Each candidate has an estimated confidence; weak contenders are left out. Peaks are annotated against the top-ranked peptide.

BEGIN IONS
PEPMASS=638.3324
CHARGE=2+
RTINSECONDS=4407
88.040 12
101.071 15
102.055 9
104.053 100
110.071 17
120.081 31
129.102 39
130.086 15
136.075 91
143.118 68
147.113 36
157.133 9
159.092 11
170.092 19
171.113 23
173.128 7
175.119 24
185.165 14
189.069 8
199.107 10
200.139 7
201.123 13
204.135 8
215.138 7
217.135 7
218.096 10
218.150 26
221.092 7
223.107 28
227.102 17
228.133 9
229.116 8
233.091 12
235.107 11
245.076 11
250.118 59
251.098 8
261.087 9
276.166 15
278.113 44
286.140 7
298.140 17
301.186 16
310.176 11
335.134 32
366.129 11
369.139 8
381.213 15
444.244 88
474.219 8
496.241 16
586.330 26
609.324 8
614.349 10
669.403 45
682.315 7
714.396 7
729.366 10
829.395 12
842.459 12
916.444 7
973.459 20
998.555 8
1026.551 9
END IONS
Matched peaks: 147.113 y1 +K, 218.150 y2 +A, 444.244 y4 +PE, 614.349 y6 +GI, 842.459 y8 +ID, 998.555 y10 +GV, 278.113 b2 +NY, 335.134 b3 +G, 129.102 y1-18, 130.086 y1-17, 200.139 y2-18, 201.123 y2-17, 261.087 b2-17, 250.118 a2, 286.140 internal IDG, 298.140 internal PEA, 88.040 Imm-D, 102.055 Imm-E, 136.075 Imm-Y
Potential peptides:
  NYGVIDGIPEAK, 75%
  NYGVLDGIPEAK, 25%
The sequence fits with Ile and with Leu.
Precursor neutral mass: 1274.650 Da

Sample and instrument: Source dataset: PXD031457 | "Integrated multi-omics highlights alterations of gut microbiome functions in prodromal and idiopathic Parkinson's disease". Multi-omics study (metagenomics, metatranscriptomics, metabolomics and metaproteomics) of fecal microbiomes from people with Parkinson's disease, people with idiopathic REM sleep behaviour disorder (a prodrome of Parkinson's disease) and healthy controls. These runs are label-free metaproteomics of stool samples, aimed at functional differences of the gut microbiome between the groups. Sample conditions: organism: human gut metagenome; material: feces. For digestion, trypsin was used. Data acquired on Q Exactive HF.